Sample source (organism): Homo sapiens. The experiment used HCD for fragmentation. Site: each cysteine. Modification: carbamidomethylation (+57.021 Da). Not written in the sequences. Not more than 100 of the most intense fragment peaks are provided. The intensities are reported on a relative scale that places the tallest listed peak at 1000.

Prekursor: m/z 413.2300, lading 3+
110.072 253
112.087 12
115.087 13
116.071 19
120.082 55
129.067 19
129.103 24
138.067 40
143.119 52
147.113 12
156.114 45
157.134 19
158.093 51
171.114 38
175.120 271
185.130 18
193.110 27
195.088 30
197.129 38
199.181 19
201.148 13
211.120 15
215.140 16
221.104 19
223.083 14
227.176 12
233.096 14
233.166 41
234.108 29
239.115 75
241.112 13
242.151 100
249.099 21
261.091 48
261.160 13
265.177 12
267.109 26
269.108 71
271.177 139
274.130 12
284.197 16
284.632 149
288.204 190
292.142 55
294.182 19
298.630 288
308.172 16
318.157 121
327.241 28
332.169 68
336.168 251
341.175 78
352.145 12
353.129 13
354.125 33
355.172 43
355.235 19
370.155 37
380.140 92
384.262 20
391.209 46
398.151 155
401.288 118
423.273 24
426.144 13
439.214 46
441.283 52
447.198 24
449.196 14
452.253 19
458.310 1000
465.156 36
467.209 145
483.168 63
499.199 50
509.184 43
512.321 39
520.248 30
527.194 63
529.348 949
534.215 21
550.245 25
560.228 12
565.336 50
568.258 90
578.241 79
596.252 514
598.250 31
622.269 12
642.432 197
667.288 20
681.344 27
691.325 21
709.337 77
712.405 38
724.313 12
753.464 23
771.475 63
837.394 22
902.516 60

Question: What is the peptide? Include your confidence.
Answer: PTHMEIAGLLR (prob. 99%)

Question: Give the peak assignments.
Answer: 110.072 (H immonium); 112.087 (R-NH3 immonium); 129.067 (internal-AG); 157.134 (internal-IA-CO); 158.093 (y1-NH3); 171.114 (a2); 175.120 (y1); 185.130 (internal-IA); 199.181 (internal-LL-CO); 201.148 (y3 2+); 211.120 (internal-TH-CO); 221.104 (internal-TH-H2O); 227.176 (internal-LL); 233.096 (internal-ME-CO); 234.108 (b4 2+); 239.115 (internal-TH); 241.112 (internal-HM-CO); 242.151 (internal-IAG); 261.091 (internal-ME); 265.177 (y5 2+); 269.108 (internal-HM); 271.177 (y2-NH3); 284.197 (internal-GLL); 288.204 (y2); 298.630 (b5 2+); 308.172 (a3); 318.157 (b3-H2O); 336.168 (b3); 352.145 (internal-THM-H2O); 355.172 (b6 2+); 355.235 (internal-IAGL); 370.155 (internal-THM); 380.140 (internal-HME-H2O); 384.262 (y3-NH3); 398.151 (internal-HME); 401.288 (y3); 439.214 (a4); 441.283 (y4-NH3); 449.196 (b4-H2O); 458.310 (y4); 467.209 (b4); 499.199 (internal-THME); 512.321 (y5-NH3); 529.348 (y5); 568.258 (a5); 578.241 (b5-H2O); 596.252 (b5); 642.432 (y6); 681.344 (a6); 691.325 (b6-H2O); 709.337 (b6); 753.464 (y7-H2O); 771.475 (y7); 837.394 (b8); 902.516 (y8)